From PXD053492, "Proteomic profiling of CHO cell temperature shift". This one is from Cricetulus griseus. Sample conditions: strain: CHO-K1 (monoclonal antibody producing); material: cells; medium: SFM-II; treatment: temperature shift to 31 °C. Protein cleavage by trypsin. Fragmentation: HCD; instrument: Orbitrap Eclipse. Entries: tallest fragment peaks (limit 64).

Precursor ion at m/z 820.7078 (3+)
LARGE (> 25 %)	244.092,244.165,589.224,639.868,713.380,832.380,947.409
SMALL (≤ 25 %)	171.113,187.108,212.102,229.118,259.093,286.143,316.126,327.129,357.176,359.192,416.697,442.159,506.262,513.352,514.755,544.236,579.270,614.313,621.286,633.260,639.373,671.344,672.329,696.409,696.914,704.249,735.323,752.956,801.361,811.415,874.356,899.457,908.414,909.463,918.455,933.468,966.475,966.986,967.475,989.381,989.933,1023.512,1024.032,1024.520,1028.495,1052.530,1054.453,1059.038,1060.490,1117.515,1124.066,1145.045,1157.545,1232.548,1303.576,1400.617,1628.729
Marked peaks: 244.165 y2 +PK, 359.192 y3 +D, 506.262 y4 +F, 621.286 y5 +D, 735.323 y6 +N, 832.380 y7 +P, 416.697 y7²⁺, 947.409 y8 +D, 1060.490 y9 +L, 1117.515 y10 +G, 1232.548 y11 +D, 1303.576 y12 +A, 244.092 b2 +DQ, 357.176 b3 +L, 614.313 b5 +KE, 713.380 b6 +V, 899.457 b7 +W, 1028.495 b8 +E, 514.755 b8²⁺, 1157.545 b9 +E, 579.270 b9²⁺, 1400.617 b12 +ADG, 1628.729 b14 +LD, 171.113 internal-GL, 212.102 internal-PN, 229.118 internal-EV, 259.093 internal-EE, 316.126 internal-WE, 327.129 internal-DPN, 544.236 internal-EVWE, 589.224 internal-PNDFD
Best candidate: DQLKEVWEEADGLDPNDFDPK
Probability correct: 99%
Elemental formula: C108H158N26O40; Calculated monoisotopic mass: 2459.1129 Da; Precursor mass error: -4.6 ppm; Explained intensity: 65%; Measured neutral mass: 2459.102 Da